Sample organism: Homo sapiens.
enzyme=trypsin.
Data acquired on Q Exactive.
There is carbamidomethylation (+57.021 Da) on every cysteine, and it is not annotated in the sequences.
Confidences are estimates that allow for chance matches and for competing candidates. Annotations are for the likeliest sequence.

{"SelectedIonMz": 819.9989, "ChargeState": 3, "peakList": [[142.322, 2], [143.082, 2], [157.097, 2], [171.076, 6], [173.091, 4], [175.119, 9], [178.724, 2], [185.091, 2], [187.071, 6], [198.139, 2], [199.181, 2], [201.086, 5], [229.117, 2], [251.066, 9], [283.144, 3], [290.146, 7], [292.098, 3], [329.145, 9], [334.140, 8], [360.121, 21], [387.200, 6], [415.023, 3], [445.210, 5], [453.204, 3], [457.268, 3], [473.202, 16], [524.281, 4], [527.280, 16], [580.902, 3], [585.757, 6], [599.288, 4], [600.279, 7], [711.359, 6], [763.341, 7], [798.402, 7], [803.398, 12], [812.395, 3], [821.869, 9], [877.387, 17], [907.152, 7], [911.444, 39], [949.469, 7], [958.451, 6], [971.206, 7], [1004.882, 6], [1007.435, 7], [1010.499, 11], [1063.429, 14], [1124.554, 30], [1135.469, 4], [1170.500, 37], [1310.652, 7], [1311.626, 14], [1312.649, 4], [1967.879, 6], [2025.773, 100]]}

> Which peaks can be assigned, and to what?
175.119 is y1 +R; 290.146 is y2 +N(+0.98); 453.204 is y3 +Y; 600.279 is y4 +F; 763.341 is y5 +Y; 877.387 is y6 +N; 1135.469 is y8 +EE; 2025.773 is y15; 187.071 is b2 +EG; 334.140 is b3 +F; 1004.882 is y15-NH3 2+

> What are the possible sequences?
* EGFVGNRCDQCEENYFYN(+0.98)R	99%

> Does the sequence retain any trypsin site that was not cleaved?
Cleavage was missed after R7, for a total of 1.

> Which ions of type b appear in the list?
b2 and b3.

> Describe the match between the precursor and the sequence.
The calculated m/z is 819.9989, so the error is -0.1 ppm.

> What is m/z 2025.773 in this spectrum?
Peak at m/z 2025.773, assigned y15: the last 15 residues (GNRCDQCEENYFYNR), charge 1+.